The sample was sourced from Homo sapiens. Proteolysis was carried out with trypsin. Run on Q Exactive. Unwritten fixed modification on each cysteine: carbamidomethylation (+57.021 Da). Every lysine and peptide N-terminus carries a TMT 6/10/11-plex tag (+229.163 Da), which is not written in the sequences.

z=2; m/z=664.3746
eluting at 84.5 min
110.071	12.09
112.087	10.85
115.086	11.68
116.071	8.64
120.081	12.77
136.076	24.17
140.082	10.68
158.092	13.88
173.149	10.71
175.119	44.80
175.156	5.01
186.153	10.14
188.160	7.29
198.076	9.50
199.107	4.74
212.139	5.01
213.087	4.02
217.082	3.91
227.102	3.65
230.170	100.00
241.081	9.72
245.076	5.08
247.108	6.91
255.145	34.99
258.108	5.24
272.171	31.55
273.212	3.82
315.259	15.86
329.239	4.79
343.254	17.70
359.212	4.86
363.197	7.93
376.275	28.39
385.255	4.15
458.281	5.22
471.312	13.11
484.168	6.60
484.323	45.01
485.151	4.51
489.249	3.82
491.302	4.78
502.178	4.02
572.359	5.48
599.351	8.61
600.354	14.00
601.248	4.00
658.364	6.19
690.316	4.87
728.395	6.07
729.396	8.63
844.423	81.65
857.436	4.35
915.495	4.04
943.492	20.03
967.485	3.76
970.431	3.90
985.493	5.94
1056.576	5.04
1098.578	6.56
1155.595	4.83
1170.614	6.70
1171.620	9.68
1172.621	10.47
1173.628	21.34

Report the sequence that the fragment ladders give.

Precursor m/z 664.3746 at 2+ works out to 1326.735 Da neutral mass.

Take water plus a proton (19.018) as the start and read the y series from the C-terminus:
y1 175.119: +156.101 = R
y2 272.171: +97.052 = P
y3 385.255: +113.084 = L/I
y4 484.323: +99.068 = V
y5 599.351: +115.028 = possibly D
y6 728.395: +129.044 = E
y7 857.436: +129.041 = E
y8 985.493: +128.057 = Q
Whole peptide (MH+) minus the last y ion: 342.25 = L/I with the terminal +229.16

b-ion ladder, read starting at the N-terminus, from a single proton (1.007):
b1 343.254: +342.247 = L/I with the terminal +229.16
b2 471.312: +128.058 = Q
b3 600.354: +129.042 = E
b4 729.396: +129.042 = E
b5 844.423: +115.027 = possibly D
b6 943.492: +99.069 = V
b7 1056.576: +113.084 = L/I
Difference between MH+ less water and the last b ion: 253.16 = possibly P + R

Partial sequence: LQEE[115.027]VLPR. I and L are not distinguished.

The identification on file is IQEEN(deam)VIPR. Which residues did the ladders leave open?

N(deam) weighs 115.027, for the gap of 115.027.
Its calculated mass is 1326.735 Da, and the precursor gives 1326.735.

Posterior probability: 0.99
Labelled peaks: imm. R-NH3 = 112.087, y1-NH3 = 158.092, y1 = 175.119, EN(deam)-CO internal = 217.082, whole tag = 230.170, EN(deam) internal = 245.076, y2-NH3 = 255.145, QE internal = 258.108, y2 = 272.171, a1 = 315.259, b1 = 343.254, y3 = 385.255, b2 = 471.312, y4 = 484.323, QEEN(deam) internal = 502.178, a3 = 572.359, y5 = 599.351, b3 = 600.354, y6 = 728.395, b4 = 729.396, b5 = 844.423, y7 = 857.436, a6 = 915.495, b6 = 943.492, y8-H2O = 967.485, y8 = 985.493, b7 = 1056.576